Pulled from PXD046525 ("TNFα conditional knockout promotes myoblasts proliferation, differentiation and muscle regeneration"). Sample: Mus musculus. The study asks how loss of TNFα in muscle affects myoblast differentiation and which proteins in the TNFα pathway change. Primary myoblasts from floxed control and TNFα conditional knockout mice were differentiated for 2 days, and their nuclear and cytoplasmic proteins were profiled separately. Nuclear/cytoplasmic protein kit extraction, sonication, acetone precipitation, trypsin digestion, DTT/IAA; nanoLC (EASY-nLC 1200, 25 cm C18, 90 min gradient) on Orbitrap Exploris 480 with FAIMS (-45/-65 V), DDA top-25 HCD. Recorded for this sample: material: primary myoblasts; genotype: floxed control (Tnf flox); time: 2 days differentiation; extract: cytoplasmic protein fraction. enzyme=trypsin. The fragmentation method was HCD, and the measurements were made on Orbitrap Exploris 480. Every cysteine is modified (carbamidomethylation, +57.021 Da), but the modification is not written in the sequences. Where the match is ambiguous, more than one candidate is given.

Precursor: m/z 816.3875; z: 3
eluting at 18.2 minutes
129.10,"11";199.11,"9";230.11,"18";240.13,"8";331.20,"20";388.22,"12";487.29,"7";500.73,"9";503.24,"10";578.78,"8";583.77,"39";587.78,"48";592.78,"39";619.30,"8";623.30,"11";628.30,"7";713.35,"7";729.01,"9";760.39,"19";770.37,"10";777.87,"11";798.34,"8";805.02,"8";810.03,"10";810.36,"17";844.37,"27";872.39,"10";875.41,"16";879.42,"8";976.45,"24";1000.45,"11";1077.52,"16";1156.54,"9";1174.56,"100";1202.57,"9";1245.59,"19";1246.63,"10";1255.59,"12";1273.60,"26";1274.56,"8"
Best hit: TQEKPEGTETTAPTTN(+0.98)GSLGDPSK
How sure: very high
Elemental formula: C100H163N27O44; Error: +2.4 ppm; Share of listed intensity explained: 72%; Backbone bonds with an ion: 12 of 23; Source protein: LIM and cysteine-rich domains protein 1 (Lmcd1, Q8VEE1); Location: 214-237; Species: Mus musculus
Assignments: y12 (1174.56), y12^2+ (587.78), b11-H2O^2+ (592.78), b12 (1273.60), y10 (976.45), y3 (331.20), y13 (1245.59), y8 (760.39), b2 (230.11), y9 (875.41), y11 (1077.52), b12-H2O (1255.59), b9 (1000.45), y1-H2O (129.10), b15-H2O^2+ (777.87), y13^2+ (623.30), y5 (503.24), b7 (770.37), b11 (1202.57), internal PT (199.11), b9^2+ (500.73), y12-H2O (1156.54), y12-H2O^2+ (578.78), b6 (713.35), b12-H2O^2+ (628.30)